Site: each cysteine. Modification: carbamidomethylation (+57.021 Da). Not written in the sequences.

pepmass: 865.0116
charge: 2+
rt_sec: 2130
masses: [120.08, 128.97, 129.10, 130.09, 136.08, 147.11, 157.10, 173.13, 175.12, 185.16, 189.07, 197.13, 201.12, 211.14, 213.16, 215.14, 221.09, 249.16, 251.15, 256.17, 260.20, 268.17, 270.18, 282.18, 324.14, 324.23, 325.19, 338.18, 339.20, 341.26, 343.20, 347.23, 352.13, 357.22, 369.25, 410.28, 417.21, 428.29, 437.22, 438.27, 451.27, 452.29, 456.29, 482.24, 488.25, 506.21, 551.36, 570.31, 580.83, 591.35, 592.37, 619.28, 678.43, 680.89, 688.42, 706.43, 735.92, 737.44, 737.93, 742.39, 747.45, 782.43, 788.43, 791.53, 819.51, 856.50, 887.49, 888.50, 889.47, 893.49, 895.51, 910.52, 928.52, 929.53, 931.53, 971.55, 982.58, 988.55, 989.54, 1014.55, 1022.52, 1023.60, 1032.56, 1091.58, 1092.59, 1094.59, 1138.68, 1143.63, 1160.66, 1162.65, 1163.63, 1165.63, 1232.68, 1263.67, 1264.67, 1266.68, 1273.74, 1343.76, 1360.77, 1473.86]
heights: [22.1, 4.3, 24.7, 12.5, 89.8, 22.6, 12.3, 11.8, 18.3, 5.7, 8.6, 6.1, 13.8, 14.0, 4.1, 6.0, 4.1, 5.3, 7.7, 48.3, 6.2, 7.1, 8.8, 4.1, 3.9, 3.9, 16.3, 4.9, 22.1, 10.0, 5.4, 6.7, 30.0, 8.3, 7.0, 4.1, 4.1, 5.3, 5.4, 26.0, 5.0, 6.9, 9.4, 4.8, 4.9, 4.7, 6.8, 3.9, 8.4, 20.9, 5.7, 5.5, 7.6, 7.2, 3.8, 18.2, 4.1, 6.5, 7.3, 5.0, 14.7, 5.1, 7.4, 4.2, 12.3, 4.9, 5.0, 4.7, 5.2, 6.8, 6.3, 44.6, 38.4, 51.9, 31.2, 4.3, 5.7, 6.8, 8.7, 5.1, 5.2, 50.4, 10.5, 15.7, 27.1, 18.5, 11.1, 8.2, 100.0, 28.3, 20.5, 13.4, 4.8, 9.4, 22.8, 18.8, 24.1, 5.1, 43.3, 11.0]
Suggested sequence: VGVLSIHLYRPFSIK
Match probability: 0.99
Other possibilities: none
Theoretical neutral mass: 1728.0087 Da | Mass error: -0.0 ppm | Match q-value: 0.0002
Ions assigned: 120.08: imm. F; 129.10: a2; 130.09: y1-NH3; 136.08: imm. Y; 147.11: y1; 157.10: b2; 173.13: int LS-CO; 185.16: int VL-CO; 201.12: int LS; 213.16: int VL; 251.15: int IH; 256.17: b3; 260.20: y2; 270.18: int GVL; 338.18: int SIH; 341.26: a4; 347.23: y3; 357.22: int GVLS; 369.25: b4; 428.29: a5; 438.27: b5-H2O; 456.29: b5; 551.36: b6-H2O; 570.31: int HLYR; 580.83: y9++; 591.35: y5; 678.43: a7; 680.89: y11++; 688.42: b7-H2O; 706.43: b7; 737.44: y12++; 747.45: y6; 819.51: b8; 856.50: prec-NH3++; 893.49: y7-NH3; 910.52: y7; 982.58: b9; 1023.60: y8; 1138.68: b10; 1143.63: y9-NH3; 1160.66: y9; 1273.74: y10; 1343.76: y11-NH3; 1360.77: y11; 1473.86: y12

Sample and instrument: The proteins underwent trypsin digestion. Instrument = Q Exactive HF; fragmentation = HCD.